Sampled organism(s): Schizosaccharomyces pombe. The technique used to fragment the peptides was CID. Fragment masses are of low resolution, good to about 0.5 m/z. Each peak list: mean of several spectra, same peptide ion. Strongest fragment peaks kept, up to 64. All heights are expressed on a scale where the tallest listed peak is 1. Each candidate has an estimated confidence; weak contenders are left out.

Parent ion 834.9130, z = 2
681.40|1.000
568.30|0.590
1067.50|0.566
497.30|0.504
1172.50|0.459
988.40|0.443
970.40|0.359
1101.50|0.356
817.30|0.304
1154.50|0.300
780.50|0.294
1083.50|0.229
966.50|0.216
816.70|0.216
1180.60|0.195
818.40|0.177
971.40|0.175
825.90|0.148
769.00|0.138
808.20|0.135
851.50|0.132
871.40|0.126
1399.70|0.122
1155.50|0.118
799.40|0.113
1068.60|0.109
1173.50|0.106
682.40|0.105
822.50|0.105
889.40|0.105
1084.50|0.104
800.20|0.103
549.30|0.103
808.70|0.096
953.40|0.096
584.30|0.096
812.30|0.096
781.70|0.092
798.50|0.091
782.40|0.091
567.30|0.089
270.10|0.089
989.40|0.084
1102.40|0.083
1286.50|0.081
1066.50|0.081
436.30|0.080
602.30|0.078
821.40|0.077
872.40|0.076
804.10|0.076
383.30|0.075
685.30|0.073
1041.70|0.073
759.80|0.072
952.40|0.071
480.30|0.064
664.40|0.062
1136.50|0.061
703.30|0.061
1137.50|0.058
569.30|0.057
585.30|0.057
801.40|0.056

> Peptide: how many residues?
Number of residues: 16.

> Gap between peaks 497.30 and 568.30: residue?
Here the gap is 71.00, a match for alanine (A) with its residue mass of 71.04.

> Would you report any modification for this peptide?
No modification to report.

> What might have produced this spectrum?
* SGTNEITDAVLANIHN (confidence 99%)

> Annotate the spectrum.
- y2, 270.10
- y3, 383.30
- y4-17, 480.30
- y4, 497.30
- y5, 568.30
- y5 13C, 569.30
- b6-18, 584.30
- b6, 602.30
- y6-17, 664.40
- y6, 681.40
- y6 13C, 682.40
- b7-18, 685.30
- b7, 703.30
- b15^2, 769.00
- y7, 780.50
- y15-18^2, 782.40
- b8, 818.40
- parent-18^2, 825.90
- y8, 851.50
- b9-18, 871.40
- b9, 889.40
- y9, 966.50
- b10-18, 970.40
- b10, 988.40
- b10 13C, 989.40
- y10, 1067.50
- y10 13C, 1068.60
- b11-18, 1083.50
- b11, 1101.50
- b11 13C, 1102.40
- b12-18, 1154.50
- b12-18 13C, 1155.50
- b12, 1172.50
- b12 13C, 1173.50
- y11, 1180.60
- b13, 1286.50
- b14, 1399.70

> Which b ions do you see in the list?
b6, b7, b8, b9, b10, b11, b12, b13, b14 and b15.

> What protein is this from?
Homoisocitrate dehydrogenase (lys12, O14104), residues 347 to 362.